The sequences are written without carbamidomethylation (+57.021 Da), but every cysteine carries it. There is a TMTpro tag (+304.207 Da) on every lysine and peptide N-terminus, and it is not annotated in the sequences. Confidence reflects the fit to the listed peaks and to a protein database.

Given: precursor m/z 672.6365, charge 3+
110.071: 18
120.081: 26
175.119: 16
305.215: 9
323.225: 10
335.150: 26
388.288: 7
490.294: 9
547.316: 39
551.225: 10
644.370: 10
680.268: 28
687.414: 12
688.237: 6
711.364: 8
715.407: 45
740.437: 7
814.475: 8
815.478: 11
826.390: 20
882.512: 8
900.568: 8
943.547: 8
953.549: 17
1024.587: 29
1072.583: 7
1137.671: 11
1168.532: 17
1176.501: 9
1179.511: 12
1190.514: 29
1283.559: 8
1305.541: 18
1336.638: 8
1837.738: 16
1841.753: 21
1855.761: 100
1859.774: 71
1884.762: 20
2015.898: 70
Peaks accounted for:
| m/z | ion |
|---|---|
| 120.08 | Imm-F |
| 175.12 | y1+ |
| 305.22 | tag ion |
| 335.15 | y2+ |
| 551.23 | y4+ |
| 680.27 | y5+ |
| 711.36 | b3+ |
| 1168.53 | y9+ |
| 1305.54 | y10+ |
| 1336.64 | b8+ |
| 2015.90 | precursor+ |
Candidate peptides:
#1 YQDDFLLDESECR plus a sodium ion in place of a proton (+21.982 Da), site not determined, probability 0.90
Protein match: Serine/threonine-protein kinase DCLK1 (Dclk1, A0A8I5ZWQ8)
Location: 265-277
Taxon: Rattus norvegicus
Measured neutral mass: 2014.888 Da

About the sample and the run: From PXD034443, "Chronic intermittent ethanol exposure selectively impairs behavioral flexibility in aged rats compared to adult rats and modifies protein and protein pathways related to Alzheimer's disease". The biological material was derived from Rattus norvegicus. The proteins underwent trypsin digestion. The instrument was Q Exactive HF.